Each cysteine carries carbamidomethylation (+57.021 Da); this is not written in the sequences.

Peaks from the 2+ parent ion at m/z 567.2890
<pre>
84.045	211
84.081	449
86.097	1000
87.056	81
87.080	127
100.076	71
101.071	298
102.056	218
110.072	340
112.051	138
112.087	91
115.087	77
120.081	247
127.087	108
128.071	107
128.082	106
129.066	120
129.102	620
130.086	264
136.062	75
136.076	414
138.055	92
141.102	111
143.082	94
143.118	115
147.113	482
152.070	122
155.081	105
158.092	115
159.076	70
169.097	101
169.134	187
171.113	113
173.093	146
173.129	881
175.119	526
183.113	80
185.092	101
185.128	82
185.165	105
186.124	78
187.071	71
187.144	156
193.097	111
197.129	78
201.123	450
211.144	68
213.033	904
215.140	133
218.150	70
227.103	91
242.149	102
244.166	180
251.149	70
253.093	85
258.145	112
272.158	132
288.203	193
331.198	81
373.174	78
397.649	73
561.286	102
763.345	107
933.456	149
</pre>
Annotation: y1 +K = 147.113, y5 = 561.286, y7 +SN[+0.9840] = 763.345, y9 +AV = 933.456, b2 +TV = 201.123, b3 +A = 272.158, y1-18 = 129.102, y1-17 = 130.086, y3-18 = 373.174, b2-18 = 183.113, a2 = 173.129, a3 = 244.166, int. AVS = 258.145, imm E-18 = 84.045, imm K-17 = 84.081, imm L/I = 86.097, imm E = 102.056
Putative peptide: TVAVSN[+0.9840]GIEDK (95%)
Modifications: deamidation on N6
Elemental formula: C47H80N12O20
Mass error: +2.0 ppm
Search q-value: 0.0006
Organism: Caenorhabditis elegans
Order taken from the database: T1-V2, S5-N6, G7-D10

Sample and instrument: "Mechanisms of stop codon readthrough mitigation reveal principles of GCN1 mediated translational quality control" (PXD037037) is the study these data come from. Species listed for the study: Caenorhabditis elegans and Homo sapiens. The peptides result from digestion with trypsin. MS2 spectra: HCD, acquired on Q Exactive HF.